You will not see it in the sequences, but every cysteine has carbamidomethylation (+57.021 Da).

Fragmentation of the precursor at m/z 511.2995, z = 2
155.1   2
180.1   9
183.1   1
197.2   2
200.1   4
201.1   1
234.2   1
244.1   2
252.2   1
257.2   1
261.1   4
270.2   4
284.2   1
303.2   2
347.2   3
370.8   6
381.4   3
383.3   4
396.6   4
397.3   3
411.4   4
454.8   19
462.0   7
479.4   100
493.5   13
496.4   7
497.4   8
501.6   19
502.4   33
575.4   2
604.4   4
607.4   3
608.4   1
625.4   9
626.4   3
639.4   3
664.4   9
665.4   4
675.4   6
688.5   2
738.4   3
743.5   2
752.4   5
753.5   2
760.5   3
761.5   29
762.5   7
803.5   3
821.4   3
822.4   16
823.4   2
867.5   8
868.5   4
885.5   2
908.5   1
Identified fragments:
m/z 155.1: y1
m/z 261.1: b2
m/z 270.2: y2
m/z 381.4: y6++
m/z 383.3: y3
m/z 397.3: b3
m/z 454.8: y7++
m/z 479.4: y4-NH3
m/z 496.4: y4
m/z 502.4: precursor-H2O++
m/z 607.4: y5-H2O
m/z 625.4: y5
m/z 626.4: y5 isotope
m/z 639.4: b5
m/z 743.5: y6-H2O
m/z 752.4: b6
m/z 753.5: b6 isotope
m/z 761.5: y6
m/z 762.5: y6 isotope
m/z 867.5: b7
m/z 868.5: b7 isotope
ID: LM(ox)K(+8)EILDK(+8) [0.99]
Modifications: oxidation on M2, a heavy SILAC label on K3 and a heavy SILAC label on K8
Precursor mass error: -1.5 ppm
Share of listed intensity explained: 63%
Bond coverage: 7 of 7
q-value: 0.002
Neutral mass: 1020.584 Da

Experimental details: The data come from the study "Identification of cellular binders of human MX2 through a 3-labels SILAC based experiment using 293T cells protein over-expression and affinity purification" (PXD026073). The sample was sourced from Homo sapiens. Protease for the digest: trypsin. Measured on LTQ Orbitrap Velos. Low-resolution MS/MS; allow 0.5 m/z on fragment masses.